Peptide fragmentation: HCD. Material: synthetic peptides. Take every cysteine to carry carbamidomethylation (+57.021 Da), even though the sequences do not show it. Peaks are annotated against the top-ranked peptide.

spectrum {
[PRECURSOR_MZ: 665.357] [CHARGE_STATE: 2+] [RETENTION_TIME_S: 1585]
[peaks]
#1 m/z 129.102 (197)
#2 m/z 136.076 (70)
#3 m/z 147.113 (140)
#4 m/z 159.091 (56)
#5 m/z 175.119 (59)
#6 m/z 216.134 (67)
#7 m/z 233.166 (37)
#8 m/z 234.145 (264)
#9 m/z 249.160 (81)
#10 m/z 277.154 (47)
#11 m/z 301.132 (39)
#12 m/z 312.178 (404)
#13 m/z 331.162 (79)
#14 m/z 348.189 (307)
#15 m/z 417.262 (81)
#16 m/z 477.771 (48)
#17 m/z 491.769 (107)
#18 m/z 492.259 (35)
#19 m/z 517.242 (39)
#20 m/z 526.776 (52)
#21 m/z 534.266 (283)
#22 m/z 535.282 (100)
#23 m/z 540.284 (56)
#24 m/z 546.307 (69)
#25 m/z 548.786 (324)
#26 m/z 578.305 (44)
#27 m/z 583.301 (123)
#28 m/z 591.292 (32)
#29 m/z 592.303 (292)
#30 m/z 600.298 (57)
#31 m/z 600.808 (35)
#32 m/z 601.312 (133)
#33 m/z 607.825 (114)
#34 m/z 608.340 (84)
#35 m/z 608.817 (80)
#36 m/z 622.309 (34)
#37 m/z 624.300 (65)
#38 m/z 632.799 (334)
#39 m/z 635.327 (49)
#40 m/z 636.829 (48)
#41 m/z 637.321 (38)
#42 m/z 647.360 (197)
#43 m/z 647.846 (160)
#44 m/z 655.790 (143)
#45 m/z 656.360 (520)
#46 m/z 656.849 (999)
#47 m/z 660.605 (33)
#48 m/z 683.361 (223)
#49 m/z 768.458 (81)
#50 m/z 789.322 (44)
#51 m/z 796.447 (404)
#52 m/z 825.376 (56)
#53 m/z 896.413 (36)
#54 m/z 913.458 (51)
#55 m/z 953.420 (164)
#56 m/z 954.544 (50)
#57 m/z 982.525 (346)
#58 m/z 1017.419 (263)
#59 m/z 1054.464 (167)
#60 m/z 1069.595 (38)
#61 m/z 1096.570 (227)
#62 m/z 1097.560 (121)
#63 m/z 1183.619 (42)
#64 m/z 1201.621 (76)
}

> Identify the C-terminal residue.
K, that is, lysine.

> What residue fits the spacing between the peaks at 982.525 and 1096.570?
The gap comes to 114.045. The residue that fits is asparagine (N), residue mass 114.043.

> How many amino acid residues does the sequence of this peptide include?
Length: 10 residues.

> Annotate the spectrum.
129.102 y1-H2O; 147.113 y1; 159.091 imm. W; 216.134 y2-H2O; 233.166 a2; 234.145 y2; 301.132 internal WN; 331.162 y3-NH3; 348.189 y3; 417.262 b3; 491.769 b7²⁺; 517.242 y4-NH3; 526.776 y8-NH3²⁺; 534.266 y4; 535.282 y8²⁺; 540.284 b8-NH3²⁺; 546.307 b4; 548.786 b8²⁺; 583.301 b9-H2O²⁺; 592.303 b9²⁺; 600.298 y9-NH3²⁺; 608.817 y9²⁺; 647.360 y5; 656.360 prec-H2O²⁺; 656.849 prec-NH3²⁺; 683.361 b5; 768.458 a6; 796.447 b6; 896.413 y7-NH3; 913.458 y7; 982.525 b7; 1096.570 b8; 1183.619 b9

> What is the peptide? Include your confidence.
{"IFREHLWNSK": "very strong, 99%"}

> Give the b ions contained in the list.
b3, b4, b5, b6, b7, b8 and b9.

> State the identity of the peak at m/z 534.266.
m/z 534.266 is y4: the last 4 residues (WNSK), charge 1+.

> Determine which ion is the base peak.
m/z 656.849 corresponds to prec-NH3²⁺, i.e. the whole peptide after loss of ammonia.